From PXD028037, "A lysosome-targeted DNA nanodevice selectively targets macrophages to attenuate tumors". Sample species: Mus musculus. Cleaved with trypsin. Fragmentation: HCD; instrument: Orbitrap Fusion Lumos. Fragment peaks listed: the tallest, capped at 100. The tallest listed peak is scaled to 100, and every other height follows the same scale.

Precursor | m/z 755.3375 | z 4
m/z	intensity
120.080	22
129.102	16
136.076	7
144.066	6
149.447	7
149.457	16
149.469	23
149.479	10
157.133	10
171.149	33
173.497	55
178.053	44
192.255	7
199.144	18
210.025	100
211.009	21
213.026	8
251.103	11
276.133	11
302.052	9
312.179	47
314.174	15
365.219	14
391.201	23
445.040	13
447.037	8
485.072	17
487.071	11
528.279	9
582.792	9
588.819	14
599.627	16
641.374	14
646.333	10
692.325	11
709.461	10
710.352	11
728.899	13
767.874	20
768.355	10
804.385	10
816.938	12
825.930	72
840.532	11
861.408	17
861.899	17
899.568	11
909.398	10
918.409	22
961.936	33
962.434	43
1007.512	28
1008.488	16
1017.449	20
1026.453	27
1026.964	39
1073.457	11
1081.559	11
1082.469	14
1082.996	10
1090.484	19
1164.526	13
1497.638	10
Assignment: VVDYSQFQESDDADEDYGRDSGPPAKK
Reliability: 90%
Modifications: none; Chemical formula: C128H188N34O51; Monoisotopic mass: 3017.3163 Da; Error: +1.5 ppm; Intensity explained: 30%; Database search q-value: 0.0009; Protein match: Nuclear ubiquitous casein and cyclin-dependent kinase substrate 1 (Nucks1, Q80XU3); Residues: 10-36; Taxon: Mus musculus; Order not shown by the fragments: Y4-Q6, D11-A13, E15-K27
Marked peaks: 962.434: y18²⁺ M+1, 1026.964: y19²⁺ M+1, 961.936: y18²⁺, 171.149: a2, 1026.453: y19²⁺, 918.409: y17²⁺, 120.080: F immonium, 1017.449: y19-H2O²⁺, 767.874: y14²⁺, 1090.484: y20²⁺, 199.144: b2, 129.102: y1-H2O, 314.174: b3, 710.352: y13²⁺, 692.325: b6, 909.398: y17-H2O²⁺, 136.076: Y immonium